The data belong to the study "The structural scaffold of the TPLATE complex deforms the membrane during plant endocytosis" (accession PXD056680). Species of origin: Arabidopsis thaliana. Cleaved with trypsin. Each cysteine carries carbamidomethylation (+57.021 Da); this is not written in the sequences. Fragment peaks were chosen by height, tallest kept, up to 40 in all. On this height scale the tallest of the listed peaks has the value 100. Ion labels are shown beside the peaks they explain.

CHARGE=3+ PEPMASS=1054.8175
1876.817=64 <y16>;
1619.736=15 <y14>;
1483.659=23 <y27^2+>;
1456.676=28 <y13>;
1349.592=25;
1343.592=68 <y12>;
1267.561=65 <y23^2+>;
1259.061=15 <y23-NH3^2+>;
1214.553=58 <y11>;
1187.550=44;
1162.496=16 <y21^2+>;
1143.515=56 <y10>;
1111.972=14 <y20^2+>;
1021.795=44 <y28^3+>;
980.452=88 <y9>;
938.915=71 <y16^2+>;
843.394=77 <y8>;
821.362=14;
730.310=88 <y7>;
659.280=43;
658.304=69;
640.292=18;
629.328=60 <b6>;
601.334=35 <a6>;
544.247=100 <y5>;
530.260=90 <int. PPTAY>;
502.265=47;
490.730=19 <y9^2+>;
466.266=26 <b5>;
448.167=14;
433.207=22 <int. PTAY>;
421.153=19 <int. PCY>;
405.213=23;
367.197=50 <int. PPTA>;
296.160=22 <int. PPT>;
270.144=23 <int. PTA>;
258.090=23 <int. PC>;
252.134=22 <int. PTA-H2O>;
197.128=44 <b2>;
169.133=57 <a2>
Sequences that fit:
* VPPTAYPLTGSSDPCYIEAYHLADTND[-18.0106]GR [low]
* VPPTAYPLTGSSDPCYIEAYHLADT[-18.0106]NDGR [very low]
These differ only in where the modification sits.
Measured neutral mass: 3161.431 Da